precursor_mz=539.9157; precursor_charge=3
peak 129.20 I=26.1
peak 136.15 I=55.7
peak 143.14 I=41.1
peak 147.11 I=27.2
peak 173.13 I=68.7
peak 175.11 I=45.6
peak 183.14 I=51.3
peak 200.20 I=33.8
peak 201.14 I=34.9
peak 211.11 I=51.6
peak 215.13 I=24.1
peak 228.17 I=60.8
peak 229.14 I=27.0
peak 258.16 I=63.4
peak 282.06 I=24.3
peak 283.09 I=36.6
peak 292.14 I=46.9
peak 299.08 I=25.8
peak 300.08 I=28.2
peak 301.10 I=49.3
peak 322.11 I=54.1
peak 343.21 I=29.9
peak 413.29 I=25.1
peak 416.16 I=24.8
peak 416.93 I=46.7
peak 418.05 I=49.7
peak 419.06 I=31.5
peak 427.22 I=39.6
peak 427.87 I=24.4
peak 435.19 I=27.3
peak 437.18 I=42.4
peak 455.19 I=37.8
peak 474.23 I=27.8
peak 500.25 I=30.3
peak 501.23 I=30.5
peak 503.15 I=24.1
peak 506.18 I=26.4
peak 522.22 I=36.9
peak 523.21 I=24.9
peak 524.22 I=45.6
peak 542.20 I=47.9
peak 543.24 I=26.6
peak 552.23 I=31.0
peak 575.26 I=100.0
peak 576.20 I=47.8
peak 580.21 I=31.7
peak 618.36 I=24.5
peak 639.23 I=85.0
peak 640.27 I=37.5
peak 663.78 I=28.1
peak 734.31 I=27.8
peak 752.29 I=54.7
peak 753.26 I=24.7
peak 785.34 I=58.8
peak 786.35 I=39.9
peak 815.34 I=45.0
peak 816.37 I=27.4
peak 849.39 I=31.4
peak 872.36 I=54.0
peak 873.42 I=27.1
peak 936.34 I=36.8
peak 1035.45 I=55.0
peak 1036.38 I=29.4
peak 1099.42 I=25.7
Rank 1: LNPGHYSPISDDM[Oxidation]R (secure)
PTMs: oxidation on M13
Elemental formula: C68H104N20O24S
Bonds covered: 10 of 13
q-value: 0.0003
Source protein: Sulfotransferase (Tery_2859, Q110P1)
Measured neutral mass: 1616.725 Da
Order taken from the database: L1-N2, P3-H5
Identified fragments:
m/z 136.15: immonium Y
m/z 175.11: y1
m/z 200.20: a2
m/z 228.17: b2
m/z 322.11: y2
m/z 416.16: y7-H2O^2+
m/z 437.18: y3
m/z 501.23: b5-H2O
m/z 552.23: y4
m/z 639.23: y5
m/z 640.27: y5 isotope
m/z 734.31: y6-H2O
m/z 752.29: y6
m/z 753.26: y6 isotope
m/z 849.39: y7
m/z 936.34: y8
m/z 1099.42: y9

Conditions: Organism of origin: Trichodesmium erythraeum IMS101. Sample details: strain: IMS101. Enzyme: trypsin. Instrument for these spectra: Orbitrap Fusion. Fragment masses are of low resolution, good to about 0.5 m/z.